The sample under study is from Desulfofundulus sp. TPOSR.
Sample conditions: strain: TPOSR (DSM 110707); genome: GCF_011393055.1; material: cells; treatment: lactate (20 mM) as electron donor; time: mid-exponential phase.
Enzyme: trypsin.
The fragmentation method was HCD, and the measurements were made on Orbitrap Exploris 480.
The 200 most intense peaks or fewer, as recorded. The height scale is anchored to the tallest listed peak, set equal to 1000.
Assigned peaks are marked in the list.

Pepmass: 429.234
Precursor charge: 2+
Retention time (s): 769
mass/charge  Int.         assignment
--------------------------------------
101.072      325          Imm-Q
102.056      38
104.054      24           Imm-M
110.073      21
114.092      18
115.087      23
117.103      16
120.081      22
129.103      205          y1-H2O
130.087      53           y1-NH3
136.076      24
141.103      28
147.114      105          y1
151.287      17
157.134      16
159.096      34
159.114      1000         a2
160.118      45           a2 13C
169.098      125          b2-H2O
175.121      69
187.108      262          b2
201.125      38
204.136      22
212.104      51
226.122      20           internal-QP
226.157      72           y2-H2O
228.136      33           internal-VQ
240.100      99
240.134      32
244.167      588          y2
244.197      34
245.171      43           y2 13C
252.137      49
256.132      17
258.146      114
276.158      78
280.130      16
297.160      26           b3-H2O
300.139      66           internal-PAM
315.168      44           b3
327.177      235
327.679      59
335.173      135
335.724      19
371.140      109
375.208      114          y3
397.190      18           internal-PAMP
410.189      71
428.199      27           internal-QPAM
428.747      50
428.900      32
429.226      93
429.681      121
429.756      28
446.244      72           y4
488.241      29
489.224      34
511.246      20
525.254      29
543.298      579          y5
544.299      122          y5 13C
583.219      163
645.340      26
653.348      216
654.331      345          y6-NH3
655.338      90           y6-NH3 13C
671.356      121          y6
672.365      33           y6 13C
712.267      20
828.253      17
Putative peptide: SVQPAMPK, probability 0.99
PTMs: none
Elemental formula: C37H64N10O11S
Calculated monoisotopic mass: 856.4477 Da
Matched intensity: 66%
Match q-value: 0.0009
Residues the ladder does not order: S1-V2